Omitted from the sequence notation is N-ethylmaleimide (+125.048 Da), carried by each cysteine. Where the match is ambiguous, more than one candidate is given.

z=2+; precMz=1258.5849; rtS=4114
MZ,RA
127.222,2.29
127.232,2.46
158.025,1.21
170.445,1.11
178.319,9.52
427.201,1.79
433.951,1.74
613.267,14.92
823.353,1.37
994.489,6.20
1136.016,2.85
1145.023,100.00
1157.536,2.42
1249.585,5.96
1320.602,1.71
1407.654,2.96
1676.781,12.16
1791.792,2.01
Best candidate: QVPPMTADPTASYYPLEESYTR
Posterior probability: 90%
Modified residues: none; Molecular formula: C112H166N26O38S; Mass error: -1.0 ppm; Intensity explained: 89%; Bonds covered: 7 of 21; Measured neutral mass: 2515.155 Da; Order not shown by the fragments: Q1-V2, P3-A7, P9-A11, P15-R22
Assignments: PPMT internal (427.201) | PPMTAD internal (613.267) | b8-NH3 (823.353) | y8 (994.489) | y20-H2O^2 (1136.016) | y20^2 (1145.023) | y9 (1157.536) | precursor-H2O^2 (1249.585) | y10 (1320.602) | y11 (1407.654) | y14 (1676.781) | y15 (1791.792)

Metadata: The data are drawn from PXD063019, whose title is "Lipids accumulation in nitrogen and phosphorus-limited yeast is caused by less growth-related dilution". Species in the dataset: Yarrowia lipolytica and Rhodotorula toruloides. Conditions of this sample: strain: IFO0880; material: cells; method: label-free data-dependent acquisition, Orbitrap Fusion Lumos. The peptides result from digestion with trypsin. Fragmentation was carried out by HCD.